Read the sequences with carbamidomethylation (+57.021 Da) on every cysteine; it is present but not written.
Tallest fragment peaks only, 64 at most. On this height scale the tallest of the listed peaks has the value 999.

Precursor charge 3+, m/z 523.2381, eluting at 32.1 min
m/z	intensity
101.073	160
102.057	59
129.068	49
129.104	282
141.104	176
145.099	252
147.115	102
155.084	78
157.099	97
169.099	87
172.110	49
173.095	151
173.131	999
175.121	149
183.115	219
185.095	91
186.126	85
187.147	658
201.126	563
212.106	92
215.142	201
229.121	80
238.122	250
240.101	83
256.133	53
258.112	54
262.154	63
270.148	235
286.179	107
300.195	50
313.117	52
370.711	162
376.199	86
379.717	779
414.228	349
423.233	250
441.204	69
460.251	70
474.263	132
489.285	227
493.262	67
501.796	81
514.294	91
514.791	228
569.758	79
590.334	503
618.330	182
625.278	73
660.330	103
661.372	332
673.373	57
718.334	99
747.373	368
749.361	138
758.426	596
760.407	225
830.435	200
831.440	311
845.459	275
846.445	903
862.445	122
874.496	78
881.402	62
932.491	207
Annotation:
175.121: y1
718.334: y6
881.402: y7
441.204: y7++
569.758: y10++
173.095: b2
625.278: y11-NH3++
155.084: b2-H2O
145.099: a2
101.073: imm Q
102.057: imm E
Best candidate: TAEQAADYGHSFDR
Confidence: 0.90
PTMs: none
Mass error: +14.4 ppm
Intensity explained: 9%
Bond coverage: 5 of 13
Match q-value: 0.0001
Source protein: Endoribonuclease YbeY (ybeY, A0AAW8R7S6)
Protein's organism: Carnobacterium divergens
Observed mass: 1566.692 Da
Order taken from the database: T1-A2, E3-Q4, A5-D7, G9-D13
Probably mixed in: LSSPATLNSR [z=2] - b2 201.126, y2 262.154, y3 376.199, y4 489.285, y5 590.334, y6 661.372, y7 758.426, y8 845.459, y9 932.491

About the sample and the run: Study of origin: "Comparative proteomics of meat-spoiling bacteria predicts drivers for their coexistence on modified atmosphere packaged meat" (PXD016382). Protein digestion was performed with trypsin. Fragmentation: HCD; instrument: Q Exactive HF-X.